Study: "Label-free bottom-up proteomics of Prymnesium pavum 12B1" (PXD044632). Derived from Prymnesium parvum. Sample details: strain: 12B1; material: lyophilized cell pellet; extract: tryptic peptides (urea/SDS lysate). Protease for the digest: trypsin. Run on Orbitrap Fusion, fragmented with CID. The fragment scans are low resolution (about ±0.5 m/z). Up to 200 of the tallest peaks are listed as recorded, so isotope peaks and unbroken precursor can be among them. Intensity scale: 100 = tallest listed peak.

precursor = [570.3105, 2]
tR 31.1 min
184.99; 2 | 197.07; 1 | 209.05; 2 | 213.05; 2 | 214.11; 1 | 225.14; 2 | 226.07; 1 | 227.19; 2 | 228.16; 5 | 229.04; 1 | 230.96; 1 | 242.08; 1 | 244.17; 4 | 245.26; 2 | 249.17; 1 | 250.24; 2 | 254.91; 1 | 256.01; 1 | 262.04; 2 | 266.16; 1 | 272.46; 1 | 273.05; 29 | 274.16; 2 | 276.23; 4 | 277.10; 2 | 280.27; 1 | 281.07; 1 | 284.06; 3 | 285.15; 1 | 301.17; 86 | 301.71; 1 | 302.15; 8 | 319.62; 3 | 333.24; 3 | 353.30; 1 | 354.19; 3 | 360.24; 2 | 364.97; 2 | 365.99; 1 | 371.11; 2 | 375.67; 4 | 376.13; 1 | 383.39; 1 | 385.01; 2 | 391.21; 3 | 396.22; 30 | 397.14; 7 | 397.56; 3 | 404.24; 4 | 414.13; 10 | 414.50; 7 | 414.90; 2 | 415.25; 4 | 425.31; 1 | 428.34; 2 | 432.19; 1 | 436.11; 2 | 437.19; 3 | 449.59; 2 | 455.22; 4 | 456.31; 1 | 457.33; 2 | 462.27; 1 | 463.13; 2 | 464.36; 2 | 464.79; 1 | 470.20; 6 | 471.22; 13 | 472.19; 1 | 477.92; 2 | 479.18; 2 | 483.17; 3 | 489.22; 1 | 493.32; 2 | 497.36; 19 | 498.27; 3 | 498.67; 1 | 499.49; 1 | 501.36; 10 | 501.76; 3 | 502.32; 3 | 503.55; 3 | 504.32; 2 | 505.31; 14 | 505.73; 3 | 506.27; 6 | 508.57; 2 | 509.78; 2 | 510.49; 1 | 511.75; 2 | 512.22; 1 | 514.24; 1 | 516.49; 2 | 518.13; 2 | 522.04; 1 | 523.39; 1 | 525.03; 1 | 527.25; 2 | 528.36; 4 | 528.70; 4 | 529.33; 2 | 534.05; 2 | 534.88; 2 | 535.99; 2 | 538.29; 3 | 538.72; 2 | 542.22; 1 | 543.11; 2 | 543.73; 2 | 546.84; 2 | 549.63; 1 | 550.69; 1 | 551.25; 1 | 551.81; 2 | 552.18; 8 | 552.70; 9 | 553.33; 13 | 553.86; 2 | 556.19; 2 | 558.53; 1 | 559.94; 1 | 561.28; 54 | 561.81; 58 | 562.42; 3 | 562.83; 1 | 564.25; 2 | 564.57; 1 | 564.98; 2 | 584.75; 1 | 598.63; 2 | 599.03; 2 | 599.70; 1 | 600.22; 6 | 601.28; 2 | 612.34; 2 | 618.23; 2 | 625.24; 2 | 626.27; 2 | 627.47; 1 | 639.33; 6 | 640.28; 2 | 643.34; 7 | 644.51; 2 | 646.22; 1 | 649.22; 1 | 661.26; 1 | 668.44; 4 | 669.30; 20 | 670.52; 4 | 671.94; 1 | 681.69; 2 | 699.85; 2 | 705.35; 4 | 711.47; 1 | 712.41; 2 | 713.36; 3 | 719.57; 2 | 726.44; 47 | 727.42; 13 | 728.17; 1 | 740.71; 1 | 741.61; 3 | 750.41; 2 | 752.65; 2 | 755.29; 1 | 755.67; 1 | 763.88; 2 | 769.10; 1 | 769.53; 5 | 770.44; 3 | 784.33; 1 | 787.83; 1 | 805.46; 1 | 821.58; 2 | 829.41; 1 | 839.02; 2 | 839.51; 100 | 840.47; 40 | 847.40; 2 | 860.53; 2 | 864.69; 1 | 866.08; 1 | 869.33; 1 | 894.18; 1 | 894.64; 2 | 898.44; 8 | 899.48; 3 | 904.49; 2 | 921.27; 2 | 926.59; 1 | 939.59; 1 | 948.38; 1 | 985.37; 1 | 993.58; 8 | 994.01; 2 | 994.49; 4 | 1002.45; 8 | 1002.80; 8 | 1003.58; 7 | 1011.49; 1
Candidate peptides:
* HYLGPAPASVK | 99%
Modifications: none | Formula: C53H82N14O14 | Share of listed intensity explained: 52% | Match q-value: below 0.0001 | Protein: 6-phosphofructo-2-kinase domain-containing protein (AB1Y20_020485, A0AB34JXP8) | Protein positions: 626-636 | Organism: Prymnesium parvum | Observed mass: 1138.606 Da
Fragment ions:
228.16,y2-H2O
273.05,a2
301.17,b2
333.24,y3
396.22,b3-H2O
397.14,b3-H2O isotope
404.24,y4
414.13,b3
471.22,b4
472.19,b4 isotope
497.36,b10++
501.36,y5
561.28,precursor-H2O++
639.33,b6
640.28,b6 isotope
669.30,y7
726.44,y8
727.42,y8 isotope
839.51,y9
840.47,y9 isotope
993.58,b10
1002.45,y10